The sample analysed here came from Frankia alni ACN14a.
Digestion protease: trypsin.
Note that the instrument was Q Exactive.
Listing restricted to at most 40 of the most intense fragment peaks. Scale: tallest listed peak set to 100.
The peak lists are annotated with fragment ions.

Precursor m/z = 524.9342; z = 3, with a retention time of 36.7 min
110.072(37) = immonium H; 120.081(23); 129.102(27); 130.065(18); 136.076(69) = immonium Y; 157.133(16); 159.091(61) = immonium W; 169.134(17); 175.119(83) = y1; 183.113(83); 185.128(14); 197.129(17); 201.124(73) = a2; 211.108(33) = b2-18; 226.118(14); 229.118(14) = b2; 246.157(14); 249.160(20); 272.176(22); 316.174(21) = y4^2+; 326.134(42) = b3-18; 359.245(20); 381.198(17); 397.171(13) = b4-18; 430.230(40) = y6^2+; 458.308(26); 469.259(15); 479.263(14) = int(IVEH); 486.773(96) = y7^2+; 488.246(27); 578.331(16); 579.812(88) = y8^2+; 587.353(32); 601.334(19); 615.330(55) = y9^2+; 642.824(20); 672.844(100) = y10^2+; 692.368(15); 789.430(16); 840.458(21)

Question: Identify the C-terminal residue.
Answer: R, that is, arginine.

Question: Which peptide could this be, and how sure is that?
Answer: EVDAWIVEHYRR [99%]

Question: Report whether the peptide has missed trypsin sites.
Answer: Count: 1. Location: after R11.